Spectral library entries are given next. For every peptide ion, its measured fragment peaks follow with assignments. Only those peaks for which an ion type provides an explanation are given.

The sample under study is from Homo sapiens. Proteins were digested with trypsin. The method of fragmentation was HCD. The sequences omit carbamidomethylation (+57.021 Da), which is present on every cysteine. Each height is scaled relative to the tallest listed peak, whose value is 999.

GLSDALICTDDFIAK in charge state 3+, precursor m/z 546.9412
(120.081, 502) <Imm-F>, (129.102, 243) <y1-H2O>, (130.086, 168) <y1-NH3>, (133.043, 225) <Imm-C(cam)>, (143.118, 999) <a2>,
(147.113, 336) <y1>, (157.134, 98) <int. AL-CO>, (171.113, 301) <b2>, (185.128, 53) <int. AL>, (187.071, 60) <int. DA>,
(200.139, 52) <y2-H2O>, (201.123, 149) <y2-NH3>, (203.066, 125) <int. SD>, (217.082, 52) <int. TD>, (218.150, 172) <y2>,
(274.103, 519) <int. SDA>, (300.156, 51) <int. DAL>, (331.232, 58) <y3>, (387.188, 263) <int. LSDA>, (444.208, 158) <b5>,
(476.218, 50) <y8-H2O++>, (478.300, 106) <y4>, (485.219, 60) <y8++>, (529.294, 63) <a6>, (539.280, 122) <b6-H2O>,
(557.293, 217) <b6>, (593.321, 152) <y5>, (708.347, 175) <y6>, (809.406, 393) <y7>, (952.409, 58) <y8-NH3>,
(969.435, 438) <y8>, (1082.512, 65) <y9>
Reliability: 0.99

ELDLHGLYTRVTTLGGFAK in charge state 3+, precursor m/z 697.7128
(147.113, 197) <y1>, (200.139, 100) <y2-H2O>, (201.124, 52) <y2-NH3>, (215.139, 262) <a2>, (218.150, 168) <y2>,
(225.123, 115) <b2-H2O>, (251.150, 68) <int. LH>, (340.150, 198) <b3-H2O>, (358.160, 186) <b3>, (365.218, 44) <y3>,
(479.262, 118) <y5>, (578.664, 101) <y16+++>, (580.311, 120) <a5>, (590.295, 115) <b5-H2O>, (592.342, 46) <y6>,
(608.304, 122) <b5>, (617.003, 100) <y17+++>, (647.314, 45) <b6-H2O>, (654.696, 72) <y18+++>, (657.365, 98) <y12++>,
(691.709, 699) <prec-H2O+++>, (693.400, 57) <y7>, (713.902, 88) <y13++>, (741.387, 43) <b13-H2O++>, (742.417, 999) <y14++>,
(760.402, 59) <b7-H2O>, (794.441, 90) <y8>, (810.947, 655) <y15++>, (826.443, 45) <b15-H2O++>, (854.954, 137) <b16-H2O++>,
(863.961, 114) <b16++>, (867.493, 122) <y16++>, (893.505, 63) <y9>, (925.003, 331) <y17++>, (928.491, 60) <b17-H2O++>,
(937.490, 56) <b17++>, (973.013, 59) <b18++>
Reliability: 0.99

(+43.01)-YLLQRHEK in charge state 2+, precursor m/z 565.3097
(84.045, 72) <Imm-E-H2O>, (84.081, 434) <Imm-K-NH3>, (86.097, 772) <Imm-L/I>, (102.055, 211) <Imm-E>, (110.071, 96) <Imm-H>,
(129.102, 360) <y1-H2O>, (130.086, 315) <y1-NH3>, (136.076, 543) <Imm-Y>, (147.113, 554) <y1>, (179.082, 776) <a1>,
(207.076, 999) <b1>, (258.145, 270) <y2-H2O>, (267.108, 62) <int. HE>, (276.157, 189) <y2>, (320.160, 488) <b2>,
(405.734, 284) <y6++>, (413.211, 62) <y3>, (427.731, 96) <b6++>, (462.278, 376) <y7++>, (483.743, 185) <b7-NH3++>,
(492.249, 134) <b7++>, (556.310, 99) <prec-H2O++>, (556.799, 377) <prec-NH3++>, (569.315, 74) <y4>, (697.376, 623) <y5>,
(717.399, 75) <b5>, (793.433, 162) <y6-NH3>, (810.458, 858) <y6>, (854.448, 206) <b6>, (923.539, 234) <y7>,
(983.513, 156) <b7>
Reliability: 0.99